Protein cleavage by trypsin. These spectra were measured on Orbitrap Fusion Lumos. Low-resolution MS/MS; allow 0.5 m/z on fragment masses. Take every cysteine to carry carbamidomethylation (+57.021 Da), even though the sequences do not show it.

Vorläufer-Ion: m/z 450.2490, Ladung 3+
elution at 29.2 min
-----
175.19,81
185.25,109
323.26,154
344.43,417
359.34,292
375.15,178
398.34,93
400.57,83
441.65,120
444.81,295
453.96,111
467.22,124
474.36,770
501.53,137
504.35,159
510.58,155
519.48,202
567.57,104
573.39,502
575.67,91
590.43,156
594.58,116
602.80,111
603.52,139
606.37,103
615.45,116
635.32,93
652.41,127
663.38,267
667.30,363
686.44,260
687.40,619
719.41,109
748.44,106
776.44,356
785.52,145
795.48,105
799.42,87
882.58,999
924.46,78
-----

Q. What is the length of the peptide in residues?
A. Residue count: 13.

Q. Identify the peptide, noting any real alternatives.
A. GSANHPVLVDLAR
Estimated confidence: confident

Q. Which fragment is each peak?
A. 175.19 (y1) | 323.26 (b7-H2O^2+) | 359.34 (y3) | 467.22 (b5) | 474.36 (y4) | 501.53 (y9-H2O^2+) | 510.58 (y9^2+) | 567.57 (y10^2+) | 573.39 (y5) | 602.80 (y11^2+) | 663.38 (b7) | 686.44 (y6) | 776.44 (b8) | 785.52 (y7) | 882.58 (y8)

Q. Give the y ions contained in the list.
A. y1, y3, y4, y5, y6, y7, y8, y9, y10 and y11.

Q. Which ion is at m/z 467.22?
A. Ion: b5. m/z: 467.22. Corresponds to the first 5 residues (GSANH), charge 1+.